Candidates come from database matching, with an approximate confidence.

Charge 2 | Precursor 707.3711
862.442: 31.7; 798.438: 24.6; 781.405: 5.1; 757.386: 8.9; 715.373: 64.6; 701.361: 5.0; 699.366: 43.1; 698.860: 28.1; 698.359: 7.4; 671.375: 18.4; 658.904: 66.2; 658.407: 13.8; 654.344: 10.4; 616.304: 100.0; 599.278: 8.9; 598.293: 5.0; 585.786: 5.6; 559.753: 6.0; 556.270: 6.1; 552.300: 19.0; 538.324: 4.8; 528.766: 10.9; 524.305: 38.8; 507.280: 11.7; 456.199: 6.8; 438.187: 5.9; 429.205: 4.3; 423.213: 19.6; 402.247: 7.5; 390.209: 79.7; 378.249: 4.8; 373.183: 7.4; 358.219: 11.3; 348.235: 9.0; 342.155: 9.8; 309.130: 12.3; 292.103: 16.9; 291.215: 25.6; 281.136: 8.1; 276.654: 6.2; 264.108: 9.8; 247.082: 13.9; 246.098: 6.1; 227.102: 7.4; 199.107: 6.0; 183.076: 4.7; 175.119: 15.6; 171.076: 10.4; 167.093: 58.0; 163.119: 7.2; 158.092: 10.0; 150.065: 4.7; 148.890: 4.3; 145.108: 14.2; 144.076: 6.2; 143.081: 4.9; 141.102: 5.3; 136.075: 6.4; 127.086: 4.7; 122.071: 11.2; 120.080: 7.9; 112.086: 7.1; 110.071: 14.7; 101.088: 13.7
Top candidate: [iTRAQ4plex]-VNH[Carbamidomethyl]FVPEAGSR, probability 0.90
Modifications: an iTRAQ 4-plex tag on the N-terminus and carbamidomethylation on H3 | Elemental formula: C59[13C]3H96N19[15N]O18 | Calculated mass: 1412.7282 Da | Matched intensity: 63% | Bond coverage: 7 of 10 | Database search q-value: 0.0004 | Organism: Homo sapiens | Order not fixed by the main ion series: P6-E7, A8-S10
Assigned peaks:
imm H: 110.071
imm R-17: 112.086
imm F: 120.080
whole tag: 145.108
y1-17: 158.092
y1: 175.119
PE-28 internal: 199.107
PE internal: 227.102
NH[Carbamidomethyl]-28 internal: 281.136
NH[Carbamidomethyl] internal: 309.130
H[Carbamidomethyl]F internal: 342.155
b2: 358.219
y4-17: 373.183
y4: 390.209
y8-17^2: 423.213
NH[Carbamidomethyl]F internal: 456.199
a3: 524.305
y9^2: 528.766
b3: 552.300
y10^2: 585.786
y6-18: 598.293
y6-17: 599.278
y6: 616.304
a4: 671.375
precursor-18^2: 698.359
precursor-17^2: 698.860
b4: 699.366
y7: 715.373
b5-17: 781.405
b5: 798.438
y8: 862.442

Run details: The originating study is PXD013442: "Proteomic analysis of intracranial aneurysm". Sampled organism(s): Homo sapiens. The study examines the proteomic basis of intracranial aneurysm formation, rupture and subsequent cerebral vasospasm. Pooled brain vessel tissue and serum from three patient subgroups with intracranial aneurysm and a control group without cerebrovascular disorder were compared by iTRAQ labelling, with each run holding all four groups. Sample details: material: brain vessel tissue; groups in itraq mix: control and three intracranial aneurysm subgroups (pooled). The peptides result from digestion with trypsin. Measured on LTQ Orbitrap (HCD).